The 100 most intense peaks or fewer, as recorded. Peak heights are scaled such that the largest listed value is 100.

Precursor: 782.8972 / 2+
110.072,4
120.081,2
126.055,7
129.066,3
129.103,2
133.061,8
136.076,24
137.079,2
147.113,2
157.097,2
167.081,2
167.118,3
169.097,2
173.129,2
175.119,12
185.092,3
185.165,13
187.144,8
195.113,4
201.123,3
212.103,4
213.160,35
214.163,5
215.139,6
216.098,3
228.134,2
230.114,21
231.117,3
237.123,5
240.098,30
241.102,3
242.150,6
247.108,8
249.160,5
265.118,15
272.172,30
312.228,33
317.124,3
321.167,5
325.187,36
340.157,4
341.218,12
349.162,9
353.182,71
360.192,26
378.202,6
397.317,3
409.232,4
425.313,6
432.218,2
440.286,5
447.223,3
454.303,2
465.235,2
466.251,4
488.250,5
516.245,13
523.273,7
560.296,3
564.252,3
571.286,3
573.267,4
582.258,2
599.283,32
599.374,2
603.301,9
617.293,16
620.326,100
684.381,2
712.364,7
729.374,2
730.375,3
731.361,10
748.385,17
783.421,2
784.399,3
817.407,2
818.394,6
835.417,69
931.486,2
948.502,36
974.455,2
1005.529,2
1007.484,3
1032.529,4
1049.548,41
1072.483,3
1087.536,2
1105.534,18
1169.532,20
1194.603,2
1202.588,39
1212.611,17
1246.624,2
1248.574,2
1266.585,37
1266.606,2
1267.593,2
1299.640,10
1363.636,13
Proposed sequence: [Gln->pyro-Glu]-QQIYTLSQPGGHPR
Chance of being right: 0.99
Next best: none
Modifications: cyclisation to pyroglutamate on the N-terminus
Elemental formula: C69H105N21O21
Calculated monoisotopic mass: 1563.7794 Da
Error: +0.3 ppm
Share of listed intensity explained: 65%
Cleavages seen: 12 of 13
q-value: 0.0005
Precursor neutral mass: 1563.780 Da
Residues the ladder does not order: Q1-Q2
Peaks accounted for:
mz,ion
175.119,y1
272.172,y2
409.232,y3
466.251,y4
523.273,y5
620.326,y6
748.385,y7
835.417,y8
948.502,y9
1049.548,y10
1212.611,y11
240.098,b2
353.182,b3
516.245,b4
617.293,b5
730.375,b6
817.407,b7
603.301,y6-NH3
731.361,y7-NH3
818.394,y8-NH3
1032.529,y10-NH3
1194.603,y11-H2O
599.283,b5-H2O
712.364,b6-H2O
212.103,a2
325.187,a3
488.250,a4
173.129,internal LS-CO
187.144,internal TL-CO
201.123,internal LS
215.139,internal TL
216.098,internal SQ
237.123,internal YT-CO
242.150,internal QI
247.108,internal YT-H2O
265.118,internal YT
349.162,internal PGGH
360.192,internal IYT-H2O
378.202,internal IYT
465.235,internal YTLS
110.072,H immonium
136.076,Y immonium
137.079,Y immonium isotope
241.102,b2 isotope

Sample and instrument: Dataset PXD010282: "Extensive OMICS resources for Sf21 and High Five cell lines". Species in the dataset: Spodoptera frugiperda and Trichoplusia ni. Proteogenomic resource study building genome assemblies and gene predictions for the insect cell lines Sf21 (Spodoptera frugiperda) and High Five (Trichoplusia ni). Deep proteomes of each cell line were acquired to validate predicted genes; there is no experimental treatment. Sample details: strain: Sf21; material: cells; extract: tryptic peptides, high pH reversed-phase prefractionated; method: MaxQuant Andromeda peak list, HCD FTMS. Digestion of the proteins employed trypsin. Charge deconvolution was applied to those fragments whose charge was readable.